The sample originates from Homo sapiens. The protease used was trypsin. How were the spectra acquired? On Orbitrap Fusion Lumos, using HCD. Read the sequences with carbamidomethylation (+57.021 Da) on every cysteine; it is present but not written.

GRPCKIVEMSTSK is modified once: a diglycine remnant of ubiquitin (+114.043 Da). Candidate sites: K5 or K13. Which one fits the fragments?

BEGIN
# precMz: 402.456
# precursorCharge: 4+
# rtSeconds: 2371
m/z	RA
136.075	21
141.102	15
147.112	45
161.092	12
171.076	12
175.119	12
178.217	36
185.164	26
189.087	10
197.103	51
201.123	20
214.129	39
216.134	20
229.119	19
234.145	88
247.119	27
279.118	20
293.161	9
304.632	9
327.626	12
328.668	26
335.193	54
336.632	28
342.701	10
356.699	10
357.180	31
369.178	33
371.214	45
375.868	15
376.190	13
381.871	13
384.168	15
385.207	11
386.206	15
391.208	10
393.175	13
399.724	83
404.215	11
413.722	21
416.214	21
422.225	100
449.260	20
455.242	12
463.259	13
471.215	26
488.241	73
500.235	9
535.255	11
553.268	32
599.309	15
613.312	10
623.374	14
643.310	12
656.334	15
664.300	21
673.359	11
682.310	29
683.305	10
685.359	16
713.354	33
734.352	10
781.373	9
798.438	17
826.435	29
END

Judged by y_2 at 234.145, y_3 at 335.193 and y_4 at 422.225, the fit is to K5 and not to K13. GRPCK[+114.0429]IVEMSTSK, with K5 as the site.

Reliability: 0.99
Peak identities:
* 147.112 = y_1
* 161.092 = int. ST-CO
* 171.076 = int. ST-H2O
* 189.087 = int. ST
* 197.103 = b_2-NH3
* 201.123 = int. VE-CO
* 214.129 = b_2
* 216.134 = y_2-H2O
* 229.119 = int. VE
* 234.145 = y_2
* 335.193 = y_3
* 357.180 = b_5++
* 404.215 = y_4-H2O
* 413.722 = b_6++
* 422.225 = y_4
* 463.259 = b_7++
* 471.215 = b_4
* 535.255 = y_5-H2O
* 553.268 = y_5
* 613.312 = int. PCK[+114.0429]I
* 656.334 = int. RPCK[+114.0429]
* 664.300 = y_6-H2O
* 682.310 = y_6
* 685.359 = a_5
* 713.354 = b_5
* 781.373 = y_7
* 798.438 = a_6
* 826.435 = b_6